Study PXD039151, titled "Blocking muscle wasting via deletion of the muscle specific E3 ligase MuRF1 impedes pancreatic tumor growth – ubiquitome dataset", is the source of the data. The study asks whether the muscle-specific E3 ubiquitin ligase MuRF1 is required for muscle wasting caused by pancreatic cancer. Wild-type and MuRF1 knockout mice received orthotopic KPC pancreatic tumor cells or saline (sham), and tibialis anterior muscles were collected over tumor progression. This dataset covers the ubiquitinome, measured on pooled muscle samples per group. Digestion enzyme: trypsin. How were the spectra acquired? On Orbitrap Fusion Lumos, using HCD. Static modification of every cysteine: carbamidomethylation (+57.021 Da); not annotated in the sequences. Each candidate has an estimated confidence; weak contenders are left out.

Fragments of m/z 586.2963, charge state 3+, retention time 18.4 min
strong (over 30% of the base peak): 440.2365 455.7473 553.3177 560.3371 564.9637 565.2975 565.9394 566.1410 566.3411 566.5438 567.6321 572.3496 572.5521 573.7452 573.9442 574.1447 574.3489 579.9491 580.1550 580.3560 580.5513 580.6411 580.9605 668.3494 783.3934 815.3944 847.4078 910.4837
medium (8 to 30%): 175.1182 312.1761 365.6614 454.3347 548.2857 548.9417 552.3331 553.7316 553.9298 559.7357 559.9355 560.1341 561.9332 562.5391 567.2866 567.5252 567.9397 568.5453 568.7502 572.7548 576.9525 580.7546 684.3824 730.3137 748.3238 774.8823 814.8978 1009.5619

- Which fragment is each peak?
  y1 = 175.1182, y2 = 312.1761, y3 = 440.2365, y4 = 553.3177, y5 = 668.3494, y6 = 910.4837, y6^2+ = 455.7473, y7 = 1009.5619, y12^2+ = 814.8978, b6 = 748.3238, b7 = 847.4078, b6-H2O = 730.3137, b6-H2O^2+ = 365.6614, prec-CH4SO^3+ = 564.9637, prec-CH4SO^3+ 13C = 565.2975, y12^2+ 13C = 815.3944

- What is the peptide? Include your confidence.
  KNM[+15.9949]EQTVK[+114.0429]DLQHR, 0.99

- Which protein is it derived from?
  Myosin-4 (Myh4, Q5SX39), residues 1788 to 1800 (not unique: other genes encoding it, 1).

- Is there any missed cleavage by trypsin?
  1; cleavage was missed after K1.

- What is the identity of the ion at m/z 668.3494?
  The peak at m/z 668.3494 is the ion y5, which here means the last 5 residues (DLQHR), charge 1+.

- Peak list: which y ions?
  y1, y2, y3, y4, y5, y6, y7 and y12.